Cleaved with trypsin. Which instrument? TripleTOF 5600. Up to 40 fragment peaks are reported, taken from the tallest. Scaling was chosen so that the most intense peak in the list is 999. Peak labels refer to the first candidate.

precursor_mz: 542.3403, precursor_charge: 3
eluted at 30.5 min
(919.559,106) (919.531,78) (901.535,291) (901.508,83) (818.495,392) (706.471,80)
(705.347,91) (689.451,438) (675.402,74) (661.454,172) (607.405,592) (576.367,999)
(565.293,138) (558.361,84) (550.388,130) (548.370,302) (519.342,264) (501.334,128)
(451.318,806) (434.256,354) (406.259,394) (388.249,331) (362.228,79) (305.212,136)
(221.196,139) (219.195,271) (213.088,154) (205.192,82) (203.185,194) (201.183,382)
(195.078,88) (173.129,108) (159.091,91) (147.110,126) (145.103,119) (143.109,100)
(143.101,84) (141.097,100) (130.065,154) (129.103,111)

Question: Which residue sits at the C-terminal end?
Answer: Lysine, written K.

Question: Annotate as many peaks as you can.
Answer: 305.212 intact tag, 406.259 b1, 451.318 y1, 501.334 b2-H2O, 519.342 b2, 548.370 a3, 550.388 y2, 558.361 b3-H2O, 576.367 b3, 607.405 y3, 661.454 a4, 689.451 b4, 706.471 y4, 818.495 b5, 901.535 b6-H2O, 919.531 b6

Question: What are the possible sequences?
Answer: [iTRAQ8plex]-TIGLETVGVK[iTRAQ8plex]
Conf.: 0.99

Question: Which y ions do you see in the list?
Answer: y1, y2, y3 and y4.

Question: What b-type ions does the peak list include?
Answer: b1, b2, b3, b4, b5 and b6.